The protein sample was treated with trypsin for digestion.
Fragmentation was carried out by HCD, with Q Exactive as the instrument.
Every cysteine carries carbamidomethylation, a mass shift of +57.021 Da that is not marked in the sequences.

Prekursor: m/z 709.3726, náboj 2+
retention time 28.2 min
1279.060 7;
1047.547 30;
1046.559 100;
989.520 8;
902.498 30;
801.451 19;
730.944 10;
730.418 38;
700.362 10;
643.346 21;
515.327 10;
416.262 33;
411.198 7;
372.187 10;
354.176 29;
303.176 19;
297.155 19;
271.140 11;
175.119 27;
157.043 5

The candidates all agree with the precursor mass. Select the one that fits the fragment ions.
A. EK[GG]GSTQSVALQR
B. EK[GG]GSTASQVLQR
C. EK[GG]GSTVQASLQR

B
Count the b and y ions that match: 8 for A, 10 for B and 8 for C.

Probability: 0.99
Fragment matches: 175.119 (y(1)+) | 303.176 (y(2)+) | 354.176 (b(2)-H2O+) | 372.187 (b(2)+) | 411.198 (b(3)-H2O+) | 416.262 (y(3)+) | 515.327 (y(4)+) | 700.362 (precursor-H2O++) | 730.418 (y(6)+) | 801.451 (y(7)+) | 902.498 (y(8)+) | 989.520 (y(9)+) | 1046.559 (y(10)+)